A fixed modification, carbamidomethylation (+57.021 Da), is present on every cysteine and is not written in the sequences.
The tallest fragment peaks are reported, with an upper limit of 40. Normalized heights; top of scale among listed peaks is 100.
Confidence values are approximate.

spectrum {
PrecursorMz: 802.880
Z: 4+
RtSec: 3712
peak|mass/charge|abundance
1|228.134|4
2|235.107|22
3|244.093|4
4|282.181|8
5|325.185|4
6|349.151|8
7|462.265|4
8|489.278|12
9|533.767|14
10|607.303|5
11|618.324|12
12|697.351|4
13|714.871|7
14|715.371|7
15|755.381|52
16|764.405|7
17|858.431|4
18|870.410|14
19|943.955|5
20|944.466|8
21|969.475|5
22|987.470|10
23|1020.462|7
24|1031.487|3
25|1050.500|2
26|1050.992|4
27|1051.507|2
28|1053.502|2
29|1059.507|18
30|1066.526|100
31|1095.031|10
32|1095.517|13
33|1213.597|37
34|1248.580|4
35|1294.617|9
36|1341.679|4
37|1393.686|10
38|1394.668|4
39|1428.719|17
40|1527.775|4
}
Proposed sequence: YANPLASSSEAGSSGNGMVSKFPVDHEINSR
ID confidence: 0.99
Molecular formula: C135H210N40O49S
Bonds covered: 17 of 30
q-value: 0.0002
Stretches of unproven order: Y1-A2, P4-E10, G12-S13, G15-N16, G17-M18, I28-R31
Identified fragments:
228.134: internal IN
235.107: b2
282.181: internal PLA
325.185: internal NPL
349.151: b3
489.278: y4
533.767: y9^2+
607.303: y10^2+
618.324: y5
714.871: y12^2+
715.371: y12^2+ isotope
755.381: y6
764.405: y13^2+
858.431: y15^2+
870.410: y7
943.955: y17^2+
969.475: y8
987.470: y18^2+
1020.462: b10
1050.500: y20-H2O^2+
1050.992: y20-NH3^2+
1059.507: y20^2+
1066.526: y9
1095.031: y21^2+
1213.597: y10
1341.679: y11
1428.719: y12
1527.775: y13

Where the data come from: The material is from Arabidopsis thaliana. Recorded for this sample: strain: Col-0; material: roots; treatment: naphthyl acetic acid; dose: 5 µM; time: 3 days after treatment (17 days growth); medium: 0.3x Murashige and Skoog, 1% sucrose, liquid; extract: anti-GFP co-immunoprecipitation of crosslinked microsomes. Protease: trypsin. Mass spectrometer used: Q Exactive.